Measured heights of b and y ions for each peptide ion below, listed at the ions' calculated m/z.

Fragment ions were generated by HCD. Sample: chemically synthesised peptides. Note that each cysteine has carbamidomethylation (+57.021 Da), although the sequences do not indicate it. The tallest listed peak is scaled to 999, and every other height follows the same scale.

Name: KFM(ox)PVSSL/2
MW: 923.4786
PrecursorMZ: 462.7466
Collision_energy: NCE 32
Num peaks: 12
132.102 999 y1
219.134 759 y2
276.171 40 b2
306.166 130 y3
310.167 20 b5^2
353.683 20 b6^2
423.206 599 b3
502.287 170 y5
520.259 140 b4
619.327 380 b5
706.359 250 b6
793.391 210 b7

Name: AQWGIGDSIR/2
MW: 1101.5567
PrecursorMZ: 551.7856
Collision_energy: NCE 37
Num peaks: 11
175.119 310 y1
200.103 829 b2
288.203 60 y2
375.235 719 y3
386.182 40 b3
443.204 90 b4
490.262 70 y4
547.283 649 y5
660.367 220 y6
717.389 919 y7
903.468 999 y8

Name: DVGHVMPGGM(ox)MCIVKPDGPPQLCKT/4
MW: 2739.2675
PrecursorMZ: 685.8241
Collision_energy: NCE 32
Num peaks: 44
120.066 130 y1
215.103 60 b2
248.160 340 y2
320.150 10 b6^2
373.697 60 y6^2
397.187 70 b8^2
408.191 330 y3
409.183 589 b4
422.223 150 y7^2
425.697 440 b9^2
450.734 20 y8^2
499.215 390 b10^2
508.251 789 b5
521.275 190 y4
538.278 20 y14^3
556.774 250 y10^2
564.735 30 b11^2
581.958 20 y15^3
620.821 240 y11^2
630.970 20 y16^3
639.292 999 b6
644.751 30 b12^2
649.334 70 y5
670.356 220 y12^2
701.335 90 y19^3
726.898 180 y13^2
736.345 20 b7
746.387 480 y6
793.366 70 b8
806.913 350 y14^2
843.439 90 y7
850.388 599 b9
863.401 20 b16^2
872.433 240 y15^2
900.461 200 y8
949.425 50 b18^2
974.462 20 y17^2
997.423 260 b10
1002.972 20 y18^2
1015.488 50 y9
1051.499 20 y19^2
1112.541 410 y10
1128.464 50 b11
1240.635 50 y11

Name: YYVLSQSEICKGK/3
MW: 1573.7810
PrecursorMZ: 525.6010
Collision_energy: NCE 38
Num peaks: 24
147.113 130 y1
204.134 450 y2
246.634 20 y4^2
303.176 50 y5^2
327.134 909 b2
332.229 490 y3
367.697 20 y6^2
411.213 60 y7^2
426.202 220 b3
475.242 170 y8^2
492.260 999 y4
518.758 529 y9^2
539.286 30 b4
575.300 260 y10^2
605.344 609 y5
624.834 80 y11^2
626.318 20 b5
706.366 10 y12^2
734.387 300 y6
754.377 10 b6
821.419 969 y7
949.477 170 y8
1036.509 789 y9
1149.593 210 y10

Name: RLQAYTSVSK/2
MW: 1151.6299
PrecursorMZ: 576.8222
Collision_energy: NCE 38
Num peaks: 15
147.113 450 y1
234.145 829 y2
270.192 30 b2
316.679 30 b5^2
333.213 90 y3
367.203 90 b6^2
398.251 90 b3
420.245 50 y4
469.288 400 b4
521.293 30 y5
632.352 300 b5
733.399 240 b6
820.431 999 b7
919.500 310 b8
1006.532 140 b9

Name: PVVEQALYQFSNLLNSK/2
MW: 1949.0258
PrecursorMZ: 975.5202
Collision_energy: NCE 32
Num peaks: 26
147.113 60 y1
197.128 999 b2
234.145 160 y2
296.197 509 b3
348.188 440 y3
425.239 450 b4
461.272 270 y4
553.298 300 b5
574.356 120 y5
607.314 70 y10^2
624.335 470 b6
688.399 150 y6
737.419 250 b7
775.431 290 y7
900.483 110 b8
922.499 330 y8
1028.541 40 b9
1050.558 320 y9
1175.609 40 b10
1213.621 639 y10
1326.705 360 y11
1397.742 360 y12
1489.769 30 b13
1525.801 160 y13
1654.844 160 y14
1753.912 80 y15

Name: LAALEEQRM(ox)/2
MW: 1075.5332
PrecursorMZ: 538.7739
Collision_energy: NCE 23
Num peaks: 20
166.053 230 y1
185.128 579 b2
256.166 589 b3
322.154 90 y2
354.653 20 y5^2
369.250 170 b4
411.195 100 y6^2
446.713 460 y7^2
450.213 160 y3
456.251 60 b8^2
482.232 120 y8^2
498.292 110 b5
579.255 460 y4
627.335 60 b6
708.298 999 y5
755.393 30 b7
821.382 500 y6
892.419 719 y7
911.495 120 b8
963.456 140 y8

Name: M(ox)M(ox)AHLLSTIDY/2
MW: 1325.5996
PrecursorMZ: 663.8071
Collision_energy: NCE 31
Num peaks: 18
182.081 759 y1
295.078 60 b2
297.108 999 y2
308.633 80 b5^2
365.175 250 b6^2
366.115 30 b3
408.691 130 b7^2
410.192 40 y3
459.215 100 b8^2
503.174 240 b4
573.270 90 b10^2
598.272 20 y5
616.258 360 b5
729.342 500 b6
816.374 170 b7
917.422 260 b8
1030.506 80 b9
1145.533 130 b10

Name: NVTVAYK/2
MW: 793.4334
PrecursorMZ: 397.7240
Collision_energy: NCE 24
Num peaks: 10
147.113 70 y1
214.119 200 b2
291.168 20 y5^2
310.176 190 y2
315.166 20 b3
340.703 10 y6^2
381.213 160 y3
480.282 130 y4
581.329 999 y5
680.398 60 y6

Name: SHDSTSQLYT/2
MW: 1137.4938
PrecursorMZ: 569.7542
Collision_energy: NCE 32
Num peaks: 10
120.066 150 y1
225.098 240 b2
283.129 370 y2
340.125 100 b3
427.157 70 b4
528.205 120 b5
615.237 100 b6
743.295 999 b7
856.380 909 b8
1019.443 50 b9

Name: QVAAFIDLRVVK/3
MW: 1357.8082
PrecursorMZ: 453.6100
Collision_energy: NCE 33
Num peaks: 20
147.113 458 y1
228.134 104 b2
246.181 104 y2
299.171 31 b3
307.721 999 y5^2
345.250 42 y3
365.235 135 y6^2
370.208 21 b4
421.777 406 y7^2
495.311 759 y8^2
501.351 104 y4
530.829 385 y9^2
566.348 312 y10^2
606.859 31 b11^2
614.435 437 y5
615.882 21 y11^2
729.462 791 y6
842.546 302 y7
989.614 114 y8
1060.651 31 y9

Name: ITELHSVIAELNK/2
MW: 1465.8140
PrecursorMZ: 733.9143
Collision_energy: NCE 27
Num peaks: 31
147.113 220 y1
215.139 210 b2
261.156 589 y2
344.182 400 b3
374.240 310 y3
437.256 40 y8^2
447.258 20 b8^2
457.266 160 b4
482.777 20 b9^2
503.282 150 y4
505.785 490 y9^2
547.298 60 b10^2
562.327 290 y10^2
574.320 320 y5
594.325 460 b5
626.848 450 y11^2
677.372 659 y12^2
681.357 270 b6
687.404 340 y6
780.425 260 b7
786.472 230 y7
873.504 999 y8
893.509 290 b8
964.546 170 b9
1010.563 849 y9
1093.589 470 b10
1123.647 170 y10
1206.673 220 b11
1252.690 150 y11
1320.716 120 b12
1353.737 30 y12

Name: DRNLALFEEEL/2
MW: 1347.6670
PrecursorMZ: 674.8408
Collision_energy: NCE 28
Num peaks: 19
132.102 270 y1
261.145 120 y2
285.653 10 b5^2
342.195 30 b6^2
386.178 30 b3
390.187 100 y3
415.730 80 b7^2
480.251 130 b8^2
499.262 110 b4
519.230 80 y4
544.772 50 b9^2
570.299 430 b5
666.298 70 y5
683.383 999 b6
779.382 20 y6
830.452 729 b7
959.495 629 b8
1088.537 589 b9
1217.580 210 b10